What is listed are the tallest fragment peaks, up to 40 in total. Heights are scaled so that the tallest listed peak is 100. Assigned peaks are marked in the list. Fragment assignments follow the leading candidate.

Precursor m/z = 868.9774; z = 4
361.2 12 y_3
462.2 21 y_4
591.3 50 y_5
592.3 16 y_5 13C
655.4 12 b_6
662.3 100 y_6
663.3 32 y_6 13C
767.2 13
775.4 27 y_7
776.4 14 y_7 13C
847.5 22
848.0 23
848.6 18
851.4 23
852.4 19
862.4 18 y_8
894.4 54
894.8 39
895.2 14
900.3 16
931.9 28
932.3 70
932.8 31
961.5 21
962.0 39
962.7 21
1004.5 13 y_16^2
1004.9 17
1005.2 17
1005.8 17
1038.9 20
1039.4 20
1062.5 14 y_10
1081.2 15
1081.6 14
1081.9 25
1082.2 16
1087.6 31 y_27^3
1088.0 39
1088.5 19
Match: NVQALEIELQSQLALK[iTRAQ8plex]QSLEASLAETEGR 0.90
Formula: C142[13C]7H254N41[15N]O52 | Monoisotopic mass: 3471.8727 Da | Error: +2.2 ppm | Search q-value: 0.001 | Neutral mass: 3471.880 Da

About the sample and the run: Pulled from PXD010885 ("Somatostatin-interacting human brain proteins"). The sample under study is from Homo sapiens. Streptavidin bead capture with biotinylated SST baits, acidic elution, TCEP reduction, 4-vinylpyridine alkylation, trypsin digestion, iTRAQ 8-plex labelling, pooled; C18 or high pH fractionation; nanoLC C18 on Orbitrap Fusion, SPS-MS3 (CID MS2, HCD MS3). The protein sample was treated with trypsin for digestion. The instrument was Orbitrap Fusion ETD, and the fragmentation method was CID. Fragment m/z values are accurate only to about 0.5.